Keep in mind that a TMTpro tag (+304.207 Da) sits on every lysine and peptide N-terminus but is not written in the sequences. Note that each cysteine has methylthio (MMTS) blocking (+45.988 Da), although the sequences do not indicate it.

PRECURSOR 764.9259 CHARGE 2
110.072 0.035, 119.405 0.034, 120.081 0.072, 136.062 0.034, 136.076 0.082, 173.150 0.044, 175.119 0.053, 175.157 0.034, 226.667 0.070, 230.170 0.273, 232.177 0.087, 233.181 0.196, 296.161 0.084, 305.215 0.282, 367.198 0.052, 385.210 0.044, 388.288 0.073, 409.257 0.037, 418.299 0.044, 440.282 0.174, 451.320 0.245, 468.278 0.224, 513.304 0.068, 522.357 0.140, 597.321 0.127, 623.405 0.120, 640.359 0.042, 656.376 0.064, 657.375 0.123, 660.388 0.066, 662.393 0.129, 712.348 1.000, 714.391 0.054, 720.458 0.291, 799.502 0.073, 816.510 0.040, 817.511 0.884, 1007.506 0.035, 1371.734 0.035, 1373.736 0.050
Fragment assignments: [(136.076, "Y immonium"), (296.161, "int(PPT)"), (305.215, "intact tag"), (367.198, "int(PPTA)"), (409.257, "y5^2+"), (440.282, "a1"), (451.320, "y1"), (468.278, "b1"), (522.357, "y2"), (597.321, "b2"), (623.405, "y3"), (712.348, "b3"), (720.458, "y4"), (799.502, "y5-H2O"), (817.511, "y5"), (1007.506, "b6")]
First choice: YEDPPTAK (prob. 0.99)
Formula: C57[13C]14H111N11[15N]4O21; Calculated mass: 1527.8430 Da; Precursor mass error: -3.8 ppm; Intensity explained: 69%; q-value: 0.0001; Protein match: RNA-binding protein EWS (EWSR1, Q01844); Taxon: Homo sapiens; Order not shown by the fragments: none

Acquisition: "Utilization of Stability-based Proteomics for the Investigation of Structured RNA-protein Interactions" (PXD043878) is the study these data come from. The material is from Homo sapiens. Recorded for this sample: strain: LNCaP; material: nuclear lysate. Protease for the digest: trypsin. Peptides were fragmented with HCD and the spectra were recorded on Orbitrap Exploris 480.